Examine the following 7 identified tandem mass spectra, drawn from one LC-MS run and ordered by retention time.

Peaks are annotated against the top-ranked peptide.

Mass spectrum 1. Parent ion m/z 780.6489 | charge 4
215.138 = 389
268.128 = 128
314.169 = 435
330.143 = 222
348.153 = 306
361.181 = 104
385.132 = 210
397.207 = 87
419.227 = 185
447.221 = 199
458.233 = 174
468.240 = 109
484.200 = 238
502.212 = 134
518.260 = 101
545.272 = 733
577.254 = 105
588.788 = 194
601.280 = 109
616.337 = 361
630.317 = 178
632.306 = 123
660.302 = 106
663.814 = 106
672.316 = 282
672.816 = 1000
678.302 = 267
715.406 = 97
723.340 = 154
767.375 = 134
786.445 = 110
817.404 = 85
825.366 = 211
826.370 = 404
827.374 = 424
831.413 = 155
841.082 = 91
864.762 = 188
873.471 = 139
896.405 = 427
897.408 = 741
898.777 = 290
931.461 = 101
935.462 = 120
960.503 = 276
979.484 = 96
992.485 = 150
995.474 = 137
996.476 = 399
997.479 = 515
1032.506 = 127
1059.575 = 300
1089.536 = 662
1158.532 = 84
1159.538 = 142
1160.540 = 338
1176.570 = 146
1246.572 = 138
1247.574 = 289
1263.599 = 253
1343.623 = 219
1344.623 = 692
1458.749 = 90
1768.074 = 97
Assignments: y(3) +GER 361.181; y(4) +P 458.233; y(6) +TA 630.317; y(7) +H 767.375; y(9) +PA 935.462; y(9) 2+ 468.240; y(10) +G 992.485; y(11) +P 1089.536; y(11) 2+ 545.272; y(12) +S 1176.570; y(12) 2+ 588.788; y(13) +S 1263.599; y(13) 2+ 632.306; y(17) 2+ 831.413; y(24) 3+ 817.404; y(25) 3+ +A 841.082; y(26) 3+ +A 864.762; b(3) +LAE 314.169; b(14) 1458.749; y(12)-NH3 1159.538; y(13)-NH3 1246.572
Best hit: LAELTAAYRPSPSTPSTLSSPGPAHTAPGER
Assignment confidence: 90%
Elemental formula: C135H215N39O46
Precursor error: -0.6 ppm

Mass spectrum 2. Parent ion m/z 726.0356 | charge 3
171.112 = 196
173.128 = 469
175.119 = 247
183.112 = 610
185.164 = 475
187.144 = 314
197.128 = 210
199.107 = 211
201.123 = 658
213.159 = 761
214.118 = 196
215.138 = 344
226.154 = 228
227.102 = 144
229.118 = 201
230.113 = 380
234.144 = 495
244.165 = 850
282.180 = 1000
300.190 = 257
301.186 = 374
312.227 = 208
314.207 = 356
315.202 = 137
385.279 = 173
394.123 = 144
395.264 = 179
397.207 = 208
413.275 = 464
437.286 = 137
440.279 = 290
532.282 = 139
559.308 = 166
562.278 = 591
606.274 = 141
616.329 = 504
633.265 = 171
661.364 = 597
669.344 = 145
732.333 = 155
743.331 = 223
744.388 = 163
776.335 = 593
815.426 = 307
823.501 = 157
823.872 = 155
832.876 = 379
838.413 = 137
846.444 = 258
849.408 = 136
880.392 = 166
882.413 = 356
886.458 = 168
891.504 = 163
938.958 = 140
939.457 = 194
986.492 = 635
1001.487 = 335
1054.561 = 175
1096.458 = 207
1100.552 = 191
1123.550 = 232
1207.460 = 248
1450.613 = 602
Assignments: y(2) +PK 244.165; y(3) +A 315.202; y(5) +C[Carbamidomethyl]M 606.274; y(6) +H 743.331; y(7) +H 880.392; y(9) +SE 1096.458; y(12) +PEQ 1450.613; y(13) 2+ +T 776.335; y(14) 2+ +L 832.876; y(15) 2+ +V 882.413; y(16) 2+ +L 938.958; b(2) +VT 201.123; b(3) +V 300.190; b(4) +L 413.275; y(2)-H2O 226.154; y(14)-H2O 2+ 823.872; b(2)-H2O 183.112; b(3)-H2O 282.180; b(4)-H2O 395.264; a(2) 173.128; a(4) 385.279; internal VLV 312.227; internal TVL 314.207; y(16) 2+ iso1 939.457
Best hit: VTVLVLTPEQSEHHC[Carbamidomethyl]MAPK
Assignment confidence: 99%
Elemental formula: C94H154N26O29S2
Precursor error: +1.5 ppm

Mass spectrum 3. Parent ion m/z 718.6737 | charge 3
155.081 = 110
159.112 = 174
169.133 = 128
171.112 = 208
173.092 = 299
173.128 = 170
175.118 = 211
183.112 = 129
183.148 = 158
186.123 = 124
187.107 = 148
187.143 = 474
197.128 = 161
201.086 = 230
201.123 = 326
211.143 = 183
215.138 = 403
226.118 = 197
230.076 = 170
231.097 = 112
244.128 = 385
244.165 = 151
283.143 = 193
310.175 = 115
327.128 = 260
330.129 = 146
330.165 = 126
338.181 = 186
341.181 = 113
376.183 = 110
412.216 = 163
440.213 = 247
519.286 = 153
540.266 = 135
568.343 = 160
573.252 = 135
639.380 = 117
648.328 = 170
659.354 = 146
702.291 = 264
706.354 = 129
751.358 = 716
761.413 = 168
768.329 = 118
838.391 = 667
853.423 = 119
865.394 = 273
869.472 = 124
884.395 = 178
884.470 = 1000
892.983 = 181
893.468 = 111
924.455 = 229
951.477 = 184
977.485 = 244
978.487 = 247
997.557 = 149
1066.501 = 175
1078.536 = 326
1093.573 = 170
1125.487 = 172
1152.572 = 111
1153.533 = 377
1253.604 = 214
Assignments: y(2) +YK 310.175; y(4) +TE 540.266; y(6) +PN 751.358; y(6) 2+ 376.183; y(7) +S 838.391; y(8) +L 951.477; y(9) +D 1066.501; y(10) +S 1153.533; b(2) +TA 173.092; b(3) +A 244.128; b(6) +EAE 573.252; b(7) +E 702.291; b(2)-H2O 155.081; b(3)-H2O 226.118; b(9)-H2O 884.395; internal EAE 330.129; internal EVT 330.165; internal LSPN 412.216
Best hit: TAAEAEEVTVSDLSPNTEYK
Assignment confidence: 99%
Elemental formula: C91H144N22O38
Precursor error: -0.9 ppm

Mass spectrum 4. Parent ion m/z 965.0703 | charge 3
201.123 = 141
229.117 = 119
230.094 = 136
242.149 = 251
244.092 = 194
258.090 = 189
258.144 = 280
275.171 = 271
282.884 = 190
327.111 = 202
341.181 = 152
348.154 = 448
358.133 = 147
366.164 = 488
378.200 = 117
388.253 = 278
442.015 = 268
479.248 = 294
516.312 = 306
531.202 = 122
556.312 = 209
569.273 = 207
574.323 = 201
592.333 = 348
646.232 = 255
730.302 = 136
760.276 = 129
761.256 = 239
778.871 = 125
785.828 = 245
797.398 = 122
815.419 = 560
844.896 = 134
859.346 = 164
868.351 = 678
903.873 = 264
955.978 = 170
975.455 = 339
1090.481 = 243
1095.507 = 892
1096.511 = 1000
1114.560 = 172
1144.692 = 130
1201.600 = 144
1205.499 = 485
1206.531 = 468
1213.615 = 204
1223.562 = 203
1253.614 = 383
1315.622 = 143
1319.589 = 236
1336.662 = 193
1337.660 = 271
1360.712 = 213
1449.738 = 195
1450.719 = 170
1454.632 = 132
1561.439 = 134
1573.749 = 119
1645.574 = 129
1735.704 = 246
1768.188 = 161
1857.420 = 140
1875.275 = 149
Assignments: y(2) +QK 275.171; y(3) +L 388.253; y(5) +GA 516.312; y(8) +PSD 815.419; y(9) +C[Carbamidomethyl] 975.455; y(10) +D 1090.481; y(11) +D 1205.499; y(15) 1735.704; y(15) 2+ 868.351; y(16) 2+ +A 903.873; b(3) +DNQ 358.133; b(7) 730.302; b(8) +E 859.346; y(2)-NH3 258.144; internal GAL 242.149; internal DGA 244.092; internal PC[Carbamidomethyl]C[Carbamidomethyl]L 531.202; internal PC[Carbamidomethyl]C[Carbamidomethyl]LD 646.232; internal PC[Carbamidomethyl]C[Carbamidomethyl]LDD 761.256
Best hit: DNQSEGVEVEAPC[Carbamidomethyl]C[Carbamidomethyl]LDDC[Carbamidomethyl]PSDGALQK
Assignment confidence: 90%
Elemental formula: C114H181N33O49S3
Precursor error: +1.5 ppm

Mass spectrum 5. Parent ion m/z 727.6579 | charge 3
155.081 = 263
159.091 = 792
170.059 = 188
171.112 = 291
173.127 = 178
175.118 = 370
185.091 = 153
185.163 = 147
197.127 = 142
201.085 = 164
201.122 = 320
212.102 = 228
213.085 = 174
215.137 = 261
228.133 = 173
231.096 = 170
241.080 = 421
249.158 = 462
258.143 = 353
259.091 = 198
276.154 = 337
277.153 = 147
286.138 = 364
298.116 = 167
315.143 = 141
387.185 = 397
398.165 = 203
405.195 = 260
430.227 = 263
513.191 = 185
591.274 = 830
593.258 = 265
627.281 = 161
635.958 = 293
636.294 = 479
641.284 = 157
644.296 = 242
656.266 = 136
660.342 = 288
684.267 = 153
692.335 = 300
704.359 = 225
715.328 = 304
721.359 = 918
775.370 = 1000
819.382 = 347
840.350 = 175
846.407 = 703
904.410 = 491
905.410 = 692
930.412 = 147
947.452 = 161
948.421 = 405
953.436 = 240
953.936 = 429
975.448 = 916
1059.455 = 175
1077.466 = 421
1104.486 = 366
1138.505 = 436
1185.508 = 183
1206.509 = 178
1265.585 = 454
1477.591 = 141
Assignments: y(2) +EK 276.154; y(3) +E 405.195; y(4) +W 591.274; y(5) +I 704.359; y(6) +D 819.382; y(7) +E 948.421; y(8) +E 1077.466; y(9) +E 1206.509; b(5) 660.342; b(6) +D 775.370; b(7) +A 846.407; b(8) +E 975.448; b(9) +E 1104.486; b(12) +EED 1477.591; y(2)-H2O 258.143; y(3)-H2O 387.185; y(7)-H2O 930.412; y(8)-H2O 1059.455; a(8) 947.452; immonium W 159.091
Best hit: IRQFDDAEEEEDIWEEK
Assignment confidence: 99%
Elemental formula: C94H137N23O37
Precursor error: -1.2 ppm

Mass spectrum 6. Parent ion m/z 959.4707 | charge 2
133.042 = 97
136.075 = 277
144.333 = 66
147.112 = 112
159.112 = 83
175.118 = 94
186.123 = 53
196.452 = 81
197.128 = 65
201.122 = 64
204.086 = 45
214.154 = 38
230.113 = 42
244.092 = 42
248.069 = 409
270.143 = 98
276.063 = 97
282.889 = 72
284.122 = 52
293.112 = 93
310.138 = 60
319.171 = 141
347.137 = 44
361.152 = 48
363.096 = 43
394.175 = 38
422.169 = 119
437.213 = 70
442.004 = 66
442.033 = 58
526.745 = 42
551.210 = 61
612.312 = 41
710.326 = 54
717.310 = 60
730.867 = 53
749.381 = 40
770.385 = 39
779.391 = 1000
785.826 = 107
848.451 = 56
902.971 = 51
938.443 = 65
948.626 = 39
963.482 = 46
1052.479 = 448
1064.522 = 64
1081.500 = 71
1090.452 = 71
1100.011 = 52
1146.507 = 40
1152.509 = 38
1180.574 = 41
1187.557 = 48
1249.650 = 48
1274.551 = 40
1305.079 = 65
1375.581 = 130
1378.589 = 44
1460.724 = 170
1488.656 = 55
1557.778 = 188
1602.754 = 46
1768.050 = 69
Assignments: y(1) +K 147.112; y(6) 749.381; y(7) +V 848.451; y(8) +D 963.482; y(9) +T 1064.522; y(13) 1460.724; y(13) 2+ 730.867; y(14) +P 1557.778; y(14) 2+ 779.391; b(2) +SC[Carbamidomethyl] 248.069; b(3) +L 361.152; y(14)-H2O 2+ 770.385; internal TQ 230.113; internal PDA 284.122; internal PPD 310.138; immonium C(cam) 133.042
Best hit: SC[Carbamidomethyl]LPPDALTDVEMTQIK
Assignment confidence: 99%
Elemental formula: C81H136N20O29S2
Precursor error: +2.3 ppm

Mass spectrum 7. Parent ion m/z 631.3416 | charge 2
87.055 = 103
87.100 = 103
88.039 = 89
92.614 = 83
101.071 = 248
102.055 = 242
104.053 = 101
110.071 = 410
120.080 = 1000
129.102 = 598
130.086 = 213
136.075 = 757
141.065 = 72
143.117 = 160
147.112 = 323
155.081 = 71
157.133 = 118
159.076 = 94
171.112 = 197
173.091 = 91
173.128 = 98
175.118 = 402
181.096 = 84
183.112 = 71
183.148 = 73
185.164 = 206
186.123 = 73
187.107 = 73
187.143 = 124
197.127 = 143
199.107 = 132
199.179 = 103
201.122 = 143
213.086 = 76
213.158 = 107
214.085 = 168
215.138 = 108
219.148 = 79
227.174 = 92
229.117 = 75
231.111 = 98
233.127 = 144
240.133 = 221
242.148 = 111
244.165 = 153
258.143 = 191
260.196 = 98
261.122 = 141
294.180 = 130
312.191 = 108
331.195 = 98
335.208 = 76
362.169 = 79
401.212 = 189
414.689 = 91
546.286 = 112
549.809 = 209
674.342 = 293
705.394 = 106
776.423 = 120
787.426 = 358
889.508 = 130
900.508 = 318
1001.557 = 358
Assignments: y(1) +R 175.118; y(4) +ELE 546.286; y(5) +Q 674.342; y(6) +L 787.426; y(7) +L 900.508; y(8) +T 1001.557; y(9) 2+ +P 549.809; b(2) +YP 261.122; b(3) +T 362.169; a(2) 233.127; internal PTL-H2O 294.180; internal PTL 312.191; immonium Q 101.071; immonium E 102.055; immonium Y 136.075
Best hit: YPTLLQELER
Assignment confidence: 99%
Elemental formula: C57H92N14O18
Precursor error: -2.2 ppm
Likely interfering peptide: ASVILAGLGFSPK, charge 2, m/z 630.37; its peaks: y(1) 147.112; b(2) 159.076; y(2) 244.165; b(3) 258.143; y(3) 331.195; y(7) 705.394; y(8) 776.423; y(9) 889.508

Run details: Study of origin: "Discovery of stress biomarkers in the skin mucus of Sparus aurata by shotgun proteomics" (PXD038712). Source species: Sparus aurata. Conditions of this sample: material: skin mucus; treatment: repeated net-handling. The peptides come from proteins digested with trypsin. MS used: Q Exactive.